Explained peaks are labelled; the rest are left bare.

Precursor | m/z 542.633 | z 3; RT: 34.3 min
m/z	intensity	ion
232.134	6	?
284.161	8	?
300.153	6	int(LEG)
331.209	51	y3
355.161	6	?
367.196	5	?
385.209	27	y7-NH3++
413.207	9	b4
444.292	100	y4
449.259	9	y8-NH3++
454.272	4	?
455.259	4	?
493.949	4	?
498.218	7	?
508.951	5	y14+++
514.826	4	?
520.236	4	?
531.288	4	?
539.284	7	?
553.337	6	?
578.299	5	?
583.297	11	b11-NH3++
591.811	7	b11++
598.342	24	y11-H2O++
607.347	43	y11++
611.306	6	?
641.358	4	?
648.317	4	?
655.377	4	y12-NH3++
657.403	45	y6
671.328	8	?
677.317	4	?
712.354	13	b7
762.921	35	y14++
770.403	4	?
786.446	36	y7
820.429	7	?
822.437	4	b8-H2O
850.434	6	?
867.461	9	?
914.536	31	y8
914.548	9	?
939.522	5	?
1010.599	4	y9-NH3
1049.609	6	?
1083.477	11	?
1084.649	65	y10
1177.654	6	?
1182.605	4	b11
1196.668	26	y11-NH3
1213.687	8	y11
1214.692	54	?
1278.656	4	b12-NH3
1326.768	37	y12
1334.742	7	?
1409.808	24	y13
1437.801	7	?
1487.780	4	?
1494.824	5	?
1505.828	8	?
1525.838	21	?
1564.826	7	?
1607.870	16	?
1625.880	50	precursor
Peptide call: TDT(-18.01)LEGLKENVIVGR
Confidence in the match: 0.65
Other contenders: TD(-18.01)TLEGLKENVIVGR (confidence 0.15); TDTLE(-18.01)GLKENVIVGR (confidence 0.05); something else (confidence 0.15)
From protein: DNA-directed RNA polymerase subunit beta' (rpoC, Q9AAU1)

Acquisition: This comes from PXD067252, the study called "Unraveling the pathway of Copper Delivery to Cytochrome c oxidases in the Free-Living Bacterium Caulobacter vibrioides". The biological material was derived from Caulobacter vibrioides NA1000. The sample: strain: NA1000; material: whole cells. Protease used: trypsin. Tandem mass spectra were obtained on timsTOF Pro.